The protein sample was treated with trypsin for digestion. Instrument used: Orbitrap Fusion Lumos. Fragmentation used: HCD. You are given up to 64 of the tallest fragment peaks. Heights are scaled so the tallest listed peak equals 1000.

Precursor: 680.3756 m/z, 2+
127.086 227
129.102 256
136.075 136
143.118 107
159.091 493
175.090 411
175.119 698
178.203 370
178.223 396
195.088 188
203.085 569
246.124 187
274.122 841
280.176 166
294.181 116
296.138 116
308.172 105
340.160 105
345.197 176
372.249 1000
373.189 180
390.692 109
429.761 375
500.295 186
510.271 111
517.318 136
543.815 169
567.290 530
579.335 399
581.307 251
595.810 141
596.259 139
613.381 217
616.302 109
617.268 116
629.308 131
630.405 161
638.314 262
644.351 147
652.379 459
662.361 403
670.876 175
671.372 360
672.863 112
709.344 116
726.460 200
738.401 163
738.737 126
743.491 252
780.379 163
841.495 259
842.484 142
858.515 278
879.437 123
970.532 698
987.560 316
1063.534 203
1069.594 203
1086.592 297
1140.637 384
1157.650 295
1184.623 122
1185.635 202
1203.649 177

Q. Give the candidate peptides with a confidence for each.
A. AMAVEDIISRVR [near certain]

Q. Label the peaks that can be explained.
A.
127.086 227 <unassigned>
129.102 256 <unassigned>
136.075 136 <unassigned>
143.118 107 <unassigned>
159.091 493 <unassigned>
175.090 411 <a(2)>
175.119 698 <y(1)>
178.203 370 <unassigned>
178.223 396 <unassigned>
195.088 188 <unassigned>
203.085 569 <b(2)>
246.124 187 <a(3)>
274.122 841 <b(3)>
280.176 166 <unassigned>
294.181 116 <unassigned>
296.138 116 <unassigned>
308.172 105 <unassigned>
340.160 105 <unassigned>
345.197 176 <a(4)>
372.249 1000 <y(6)²⁺>
373.189 180 <b(4)>
390.692 109 <unassigned>
429.761 375 <y(7)²⁺>
500.295 186 <y(4)-NH3>
510.271 111 <unassigned>
517.318 136 <y(4)>
543.815 169 <y(9)²⁺>
567.290 530 <unassigned>
579.335 399 <y(10)²⁺>
581.307 251 <unassigned>
595.810 141 <unassigned>
596.259 139 <unassigned>
613.381 217 <y(5)-NH3>
616.302 109 <unassigned>
617.268 116 <b(6)>
629.308 131 <unassigned>
630.405 161 <y(5)>
638.314 262 <unassigned>
644.351 147 <unassigned>
652.379 459 <unassigned>
662.361 403 <unassigned>
670.876 175 <unassigned>
671.372 360 <precursor-H2O²⁺>
672.863 112 <unassigned>
709.344 116 <unassigned>
726.460 200 <y(6)-NH3>
738.401 163 <unassigned>
738.737 126 <unassigned>
743.491 252 <y(6)>
780.379 163 <unassigned>
841.495 259 <y(7)-NH3>
842.484 142 <unassigned>
858.515 278 <y(7)>
879.437 123 <unassigned>
970.532 698 <y(8)-NH3>
987.560 316 <y(8)>
1063.534 203 <unassigned>
1069.594 203 <y(9)-NH3>
1086.592 297 <unassigned>
1140.637 384 <y(10)-NH3>
1157.650 295 <y(10)>
1184.623 122 <unassigned>
1185.635 202 <b(11)>
1203.649 177 <unassigned>

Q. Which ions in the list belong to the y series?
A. y1, y4, y5, y6, y7, y8, y9 and y10.